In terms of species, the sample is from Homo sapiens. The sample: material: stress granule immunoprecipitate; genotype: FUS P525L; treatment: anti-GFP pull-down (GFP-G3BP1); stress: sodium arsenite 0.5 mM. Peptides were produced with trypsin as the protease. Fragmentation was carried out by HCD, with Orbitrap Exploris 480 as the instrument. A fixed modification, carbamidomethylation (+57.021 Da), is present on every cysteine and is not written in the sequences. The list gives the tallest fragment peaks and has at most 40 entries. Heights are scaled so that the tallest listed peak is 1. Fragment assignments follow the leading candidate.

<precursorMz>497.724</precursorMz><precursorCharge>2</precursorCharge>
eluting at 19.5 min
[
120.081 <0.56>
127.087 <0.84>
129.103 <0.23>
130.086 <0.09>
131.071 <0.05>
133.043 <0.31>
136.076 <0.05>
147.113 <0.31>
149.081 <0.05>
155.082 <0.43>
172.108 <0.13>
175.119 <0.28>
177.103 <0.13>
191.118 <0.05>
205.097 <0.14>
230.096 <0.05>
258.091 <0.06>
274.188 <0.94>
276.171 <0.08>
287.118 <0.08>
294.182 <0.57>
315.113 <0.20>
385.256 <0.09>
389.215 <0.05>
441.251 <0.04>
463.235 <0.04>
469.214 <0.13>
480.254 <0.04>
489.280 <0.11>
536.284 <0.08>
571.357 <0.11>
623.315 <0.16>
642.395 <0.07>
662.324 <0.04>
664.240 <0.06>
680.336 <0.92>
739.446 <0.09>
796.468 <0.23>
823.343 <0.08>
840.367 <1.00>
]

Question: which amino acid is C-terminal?
Arginine (R)

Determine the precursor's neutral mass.
993.433 Da, where the mass equals 2 times (m/z − 1.00728).

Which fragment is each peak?
120.08 is F immonium; 127.09 is a2; 133.04 is C(cam) immonium; 155.08 is b2; 175.12 is y1; 230.10 is internal PC-CO; 258.09 is internal PC; 274.19 is y2; 287.12 is a3; 315.11 is b3; 389.22 is y3; 469.21 is y8^2+; 536.28 is y4; 623.32 is y5; 662.32 is y6-H2O; 664.24 is internal PCGSFD; 680.34 is y6; 823.34 is y7-NH3; 840.37 is y7

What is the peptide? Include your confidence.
{"GPCGSFDVR": "99%"}

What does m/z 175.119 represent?
The signal at m/z 175.119 is annotated y1: the last residue (R), charge 1+.

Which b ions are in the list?
b2 and b3.

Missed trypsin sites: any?
No missed sites.

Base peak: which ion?
That's y7 at m/z 840.367, in other words the last 7 residues (CGSFDVR), charge 1+.